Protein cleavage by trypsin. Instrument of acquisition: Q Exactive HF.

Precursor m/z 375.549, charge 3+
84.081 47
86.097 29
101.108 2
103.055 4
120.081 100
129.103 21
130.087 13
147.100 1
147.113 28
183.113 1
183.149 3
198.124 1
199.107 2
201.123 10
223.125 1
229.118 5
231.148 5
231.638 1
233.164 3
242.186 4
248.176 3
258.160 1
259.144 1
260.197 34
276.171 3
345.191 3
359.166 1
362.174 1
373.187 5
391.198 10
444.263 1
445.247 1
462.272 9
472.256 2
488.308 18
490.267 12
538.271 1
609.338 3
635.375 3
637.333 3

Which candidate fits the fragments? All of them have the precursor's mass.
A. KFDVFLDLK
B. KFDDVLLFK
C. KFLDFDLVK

The peptide is KFDVFLDLK (A).

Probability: 99%
Ions assigned: 84.081 = immonium K-NH3, 86.097 = immonium L/I, 101.108 = a_1, 120.081 = immonium F, 129.103 = y_1-H2O, 130.087 = y_1-NH3, 147.113 = y_1, 201.123 = int. LD-CO, 229.118 = int. LD, 242.186 = y_2-H2O, 248.176 = a_2, 258.160 = b_2-H2O, 259.144 = b_2-NH3, 260.197 = y_2, 276.171 = b_2, 362.174 = int. FDV, 373.187 = b_3-H2O, 391.198 = b_3, 462.272 = a_4, 472.256 = b_4-H2O, 488.308 = y_4, 490.267 = b_4, 609.338 = a_5, 635.375 = y_5, 637.333 = b_5